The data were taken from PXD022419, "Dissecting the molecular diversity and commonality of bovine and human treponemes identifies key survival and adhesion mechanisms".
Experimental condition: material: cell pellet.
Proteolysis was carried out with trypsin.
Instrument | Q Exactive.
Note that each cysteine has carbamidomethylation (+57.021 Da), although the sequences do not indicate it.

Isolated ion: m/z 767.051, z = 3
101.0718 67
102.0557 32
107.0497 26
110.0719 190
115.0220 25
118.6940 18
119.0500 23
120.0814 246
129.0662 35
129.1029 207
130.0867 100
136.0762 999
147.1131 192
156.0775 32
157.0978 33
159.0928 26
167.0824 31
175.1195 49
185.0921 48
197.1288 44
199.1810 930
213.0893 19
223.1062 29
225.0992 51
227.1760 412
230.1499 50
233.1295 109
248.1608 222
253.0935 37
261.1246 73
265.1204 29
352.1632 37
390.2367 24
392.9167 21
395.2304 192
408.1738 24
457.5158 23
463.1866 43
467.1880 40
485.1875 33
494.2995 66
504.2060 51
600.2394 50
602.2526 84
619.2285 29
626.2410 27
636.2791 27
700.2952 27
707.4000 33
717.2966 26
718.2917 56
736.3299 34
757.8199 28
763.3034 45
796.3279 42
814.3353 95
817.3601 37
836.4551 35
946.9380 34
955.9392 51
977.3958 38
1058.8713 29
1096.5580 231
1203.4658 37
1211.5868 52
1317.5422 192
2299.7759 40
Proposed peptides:
1) LIYPSYDHVDPYENVVFTK (very strong, 99%)
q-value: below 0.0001 | Residues whose order the peaks leave open: P4-V9, P11-Y12, N14-V15
Interpreted peaks: [(147.1131, "y1+"), (248.1608, "y2+"), (395.2304, "y3+"), (494.2995, "y4+"), (707.4000, "y6+"), (836.4551, "y7+"), (1096.5580, "y9+"), (1211.5868, "y10+"), (227.1760, "b2+"), (390.2367, "b3+"), (129.1029, "y1-H2O+"), (130.0867, "y1-NH3+"), (230.1499, "y2-H2O+"), (946.9380, "y16-NH3++"), (199.1810, "a2+"), (157.0978, "int(PS-CO)"), (167.0824, "int(PS-H2O)"), (185.0921, "int(PS)"), (213.0893, "int(DP)"), (225.0992, "int(DH-CO)"), (233.1295, "int(YP-CO)"), (253.0935, "int(DH)"), (261.1246, "int(YP)"), (352.1632, "int(DHV)"), (463.1866, "int(PSYD)"), (467.1880, "int(DHVD)"), (504.2060, "int(PYEN)"), (600.2394, "int(PSYDH)"), (102.0557, "imm E"), (110.0719, "imm H"), (120.0814, "imm F"), (136.0762, "imm Y")]